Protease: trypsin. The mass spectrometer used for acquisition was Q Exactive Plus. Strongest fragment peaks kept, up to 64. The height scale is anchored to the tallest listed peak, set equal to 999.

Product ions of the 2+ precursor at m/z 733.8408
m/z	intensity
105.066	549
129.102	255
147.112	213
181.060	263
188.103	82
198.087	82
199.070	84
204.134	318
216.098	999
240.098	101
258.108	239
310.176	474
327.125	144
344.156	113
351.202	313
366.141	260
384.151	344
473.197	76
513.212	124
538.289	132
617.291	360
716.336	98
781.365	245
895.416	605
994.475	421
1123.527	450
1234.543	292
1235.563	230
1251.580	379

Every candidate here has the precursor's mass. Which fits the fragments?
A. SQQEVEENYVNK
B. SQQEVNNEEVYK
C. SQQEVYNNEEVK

It's B: SQQEVNNEEVYK. How many b and y ions does each candidate match? 8 for A, 11 for B and 8 for C.

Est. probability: 99%
Interpreted peaks: y1-H2O = 129.102 | y1 = 147.112 | a2 = 188.103 | b2-H2O = 198.087 | b2-NH3 = 199.070 | b2 = 216.098 | QE-H2O internal = 240.098 | QE internal = 258.108 | y2 = 310.176 | b3 = 344.156 | b4 = 473.197 | y4 = 538.289 | y10-H2O++ = 617.291 | y6 = 781.365 | y7 = 895.416 | y8 = 994.475 | y9 = 1123.527 | y10 = 1251.580